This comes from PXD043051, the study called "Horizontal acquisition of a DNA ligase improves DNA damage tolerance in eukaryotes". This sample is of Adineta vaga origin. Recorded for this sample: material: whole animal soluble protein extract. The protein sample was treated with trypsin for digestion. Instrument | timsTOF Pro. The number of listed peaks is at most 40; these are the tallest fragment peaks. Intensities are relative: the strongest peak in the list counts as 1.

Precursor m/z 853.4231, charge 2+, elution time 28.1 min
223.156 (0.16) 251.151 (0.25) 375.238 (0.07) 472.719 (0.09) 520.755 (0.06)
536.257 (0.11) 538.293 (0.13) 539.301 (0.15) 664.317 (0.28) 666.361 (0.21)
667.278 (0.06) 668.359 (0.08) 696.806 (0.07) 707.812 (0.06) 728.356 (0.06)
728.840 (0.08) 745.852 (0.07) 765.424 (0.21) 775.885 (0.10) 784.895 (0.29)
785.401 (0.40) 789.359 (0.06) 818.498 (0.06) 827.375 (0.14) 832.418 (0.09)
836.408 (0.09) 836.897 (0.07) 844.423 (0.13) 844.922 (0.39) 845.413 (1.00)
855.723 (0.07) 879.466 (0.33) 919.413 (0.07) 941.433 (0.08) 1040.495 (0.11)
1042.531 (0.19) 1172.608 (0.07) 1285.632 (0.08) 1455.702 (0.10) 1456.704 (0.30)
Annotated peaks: y3 +TVR at 375.24 | y4 +Y at 538.29 | y5 +Q at 666.36 | y6 +V at 765.42 | y7 +N at 879.47 | y8 +Y at 1042.53 | y12 at 1455.70 | y12^2+ at 728.36 | y13^2+ +I at 784.90 | b2 +HI at 251.15 | b5 +GNN at 536.26 | b6 +Q at 664.32 | b7 +Y at 827.38 | b8 +N at 941.43 | b9 +V at 1040.50 | b9^2+ at 520.76 | y13-H2O^2+ at 775.89 | a2 at 223.16 | precursor-H2O^2+ at 844.42 | precursor-NH3^2+ at 844.92 | y13^2+ isotope at 785.40
Candidate: HIGNNQYNVQYTVR
Est. probability: 0.99
Mods: none | Chemical formula: C74H112N24O23 | Theoretical neutral mass: 1704.8332 Da | Share of listed intensity explained: 59% | Cleavages seen: 9 of 13 | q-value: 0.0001 | Neutral mass: 1704.832 Da